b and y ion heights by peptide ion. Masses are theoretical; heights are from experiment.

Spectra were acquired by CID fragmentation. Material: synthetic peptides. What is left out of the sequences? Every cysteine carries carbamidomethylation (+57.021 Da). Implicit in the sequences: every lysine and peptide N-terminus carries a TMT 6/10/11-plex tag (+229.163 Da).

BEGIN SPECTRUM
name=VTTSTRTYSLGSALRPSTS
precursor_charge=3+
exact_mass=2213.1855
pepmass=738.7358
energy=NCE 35
| mz | Int. | annotation |
| :--- | :--- | :--- |
| 329.239 | 15 | b1+ |
| 330.687 | 2 | y6++ |
| 391.182 | 7 | y4+ |
| 430.286 | 7 | b2+ |
| 438.261 | 20 | b6++ |
| 488.785 | 5 | b7++ |
| 531.334 | 9 | b3+ |
| 547.283 | 7 | y5+ |
| 570.317 | 11 | b8++ |
| 613.833 | 14 | b9++ |
| 618.366 | 11 | b4+ |
| 660.367 | 23 | y6+ |
| 670.375 | 23 | b10++ |
| 698.885 | 46 | b11++ |
| 719.414 | 57 | b5+ |
| 731.405 | 6 | y7+ |
| 742.401 | 14 | b12++ |
| 748.397 | 5 | y14++ |
| 777.920 | 64 | b13++ |
| 798.921 | 6 | y15++ |
| 818.437 | 17 | y8+ |
| 834.462 | 56 | b14++ |
| 842.437 | 21 | y16++ |
| 875.515 | 60 | b6+ |
| 892.961 | 17 | y17++ |
| 912.512 | 16 | b15++ |
| 943.484 | 100 | y18++ |
| 961.039 | 7 | b16++ |
| 976.562 | 6 | b7+ |
| 988.542 | 19 | y10+ |
| 1004.555 | 2 | b17++ |
| 1075.574 | 20 | y11+ |
| 1139.626 | 2 | b8+ |
| 1226.658 | 2 | b9+ |
| 1238.638 | 10 | y12+ |
| 1339.685 | 10 | y13+ |
END SPECTRUM

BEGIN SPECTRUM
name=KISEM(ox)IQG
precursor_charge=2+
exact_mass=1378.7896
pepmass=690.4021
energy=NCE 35
| mz | Int. | annotation |
| :--- | :--- | :--- |
| 458.797 | 14 | b4++ |
| 532.315 | 21 | b5++ |
| 587.428 | 14 | b1+ |
| 588.857 | 36 | b6++ |
| 652.886 | 100 | b7++ |
| 916.587 | 7 | b4+ |
END SPECTRUM

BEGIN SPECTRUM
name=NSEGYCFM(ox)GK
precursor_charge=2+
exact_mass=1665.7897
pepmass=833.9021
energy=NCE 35
| mz | Int. | annotation |
| :--- | :--- | :--- |
| 344.213 | 30 | b1+ |
| 376.276 | 17 | y1+ |
| 431.245 | 27 | b2+ |
| 433.297 | 45 | y2+ |
| 444.219 | 1 | y5++ |
| 525.751 | 1 | y6++ |
| 560.288 | 100 | b3+ |
| 580.333 | 13 | y3+ |
| 617.309 | 24 | b4+ |
| 618.783 | 6 | y8++ |
| 662.299 | 4 | y9++ |
| 727.401 | 18 | y4+ |
| 780.373 | 74 | b5+ |
| 887.432 | 27 | y5+ |
| 940.403 | 37 | b6+ |
| 1050.495 | 9 | y6+ |
| 1087.472 | 26 | b7+ |
| 1107.516 | 56 | y7+ |
| 1234.507 | 13 | b8+ |
| 1236.559 | 13 | y8+ |
| 1291.528 | 7 | b9+ |
| 1323.591 | 21 | y9+ |
END SPECTRUM

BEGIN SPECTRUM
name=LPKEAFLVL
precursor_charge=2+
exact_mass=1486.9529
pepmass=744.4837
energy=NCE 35
| mz | Int. | annotation |
| :--- | :--- | :--- |
| 343.254 | 9 | b1+ |
| 344.254 | 1 | y3+ |
| 463.807 | 9 | b4++ |
| 499.326 | 9 | b5++ |
| 572.860 | 30 | b6++ |
| 573.360 | 11 | y8++ |
| 629.402 | 100 | b7++ |
| 678.936 | 77 | b8++ |
| 997.645 | 1 | b5+ |
| 1144.713 | 3 | b6+ |
| 1145.713 | 19 | y8+ |
| 1257.797 | 1 | b7+ |
END SPECTRUM

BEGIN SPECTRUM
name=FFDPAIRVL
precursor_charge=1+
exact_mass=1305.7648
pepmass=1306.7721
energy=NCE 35
| mz | Int. | annotation |
| :--- | :--- | :--- |
| 639.334 | 6 | b3+ |
| 668.445 | 100 | y6+ |
| 920.508 | 2 | b6+ |
| 1076.609 | 4 | b7+ |
| 1175.677 | 4 | b8+ |
END SPECTRUM

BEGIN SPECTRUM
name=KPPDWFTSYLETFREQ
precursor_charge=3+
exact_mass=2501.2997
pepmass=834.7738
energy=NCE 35
| mz | Int. | annotation |
| :--- | :--- | :--- |
| 294.218 | 3 | b1++ |
| 342.744 | 2 | b2++ |
| 405.193 | 1 | y6++ |
| 432.220 | 3 | y3+ |
| 448.784 | 100 | b4++ |
| 461.735 | 1 | y7++ |
| 541.824 | 6 | b5++ |
| 543.267 | 3 | y8++ |
| 579.289 | 5 | y4+ |
| 586.783 | 3 | y9++ |
| 587.428 | 14 | b1+ |
| 615.358 | 16 | b6++ |
| 637.307 | 1 | y10++ |
| 665.882 | 14 | b7++ |
| 680.336 | 18 | y5+ |
| 684.481 | 2 | b2+ |
| 709.398 | 22 | b8++ |
| 710.841 | 6 | y11++ |
| 781.534 | 21 | b3+ |
| 790.929 | 17 | b9++ |
| 803.880 | 16 | y12++ |
| 809.379 | 13 | y6+ |
| 847.471 | 8 | b10++ |
| 896.561 | 5 | b4+ |
| 911.993 | 16 | b11++ |
| 922.463 | 13 | y7+ |
| 958.447 | 10 | y15++ |
| 962.516 | 4 | b12++ |
| 1085.526 | 6 | y8+ |
| 1114.101 | 5 | b14++ |
| 1172.558 | 20 | y9+ |
| 1178.623 | 6 | b15++ |
| 1273.606 | 11 | y10+ |
| 1420.674 | 1 | y11+ |
| 1606.754 | 26 | y12+ |
| 1915.886 | 1 | y15+ |
END SPECTRUM

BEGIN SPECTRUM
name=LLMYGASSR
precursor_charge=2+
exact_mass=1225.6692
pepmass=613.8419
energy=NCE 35
| mz | Int. | annotation |
| :--- | :--- | :--- |
| 175.119 | 3 | y1+ |
| 262.151 | 2 | y2+ |
| 343.254 | 55 | b1+ |
| 349.183 | 3 | y3+ |
| 420.220 | 7 | y4+ |
| 442.718 | 2 | y8++ |
| 456.338 | 51 | b2+ |
| 477.242 | 25 | y5+ |
| 587.379 | 53 | b3+ |
| 640.305 | 35 | y6+ |
| 750.442 | 40 | b4+ |
| 771.345 | 59 | y7+ |
| 807.464 | 29 | b5+ |
| 878.501 | 52 | b6+ |
| 884.429 | 100 | y8+ |
| 965.533 | 23 | b7+ |
| 1052.565 | 16 | b8+ |
END SPECTRUM

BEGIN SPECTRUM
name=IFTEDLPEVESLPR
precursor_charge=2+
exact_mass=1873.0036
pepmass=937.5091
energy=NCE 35
| mz | Int. | annotation |
| :--- | :--- | :--- |
| 272.172 | 1 | y2+ |
| 343.254 | 13 | b1+ |
| 385.256 | 1 | y3+ |
| 472.288 | 18 | y4+ |
| 490.323 | 11 | b2+ |
| 591.370 | 6 | b3+ |
| 601.330 | 4 | y5+ |
| 692.851 | 2 | y12++ |
| 700.399 | 19 | y6+ |
| 720.413 | 13 | b4+ |
| 829.441 | 2 | y7+ |
| 835.440 | 100 | b5+ |
| 926.494 | 20 | y8+ |
| 948.524 | 25 | b6+ |
| 1039.578 | 74 | y9+ |
| 1045.577 | 1 | b7+ |
| 1154.605 | 13 | y10+ |
| 1174.619 | 11 | b8+ |
| 1273.688 | 4 | b9+ |
| 1283.648 | 8 | y11+ |
| 1384.695 | 13 | y12+ |
| 1402.730 | 12 | b10+ |
| 1489.762 | 2 | b11+ |
| 1531.764 | 27 | y13+ |
| 1602.846 | 3 | b12+ |
| 1699.899 | 1 | b13+ |
END SPECTRUM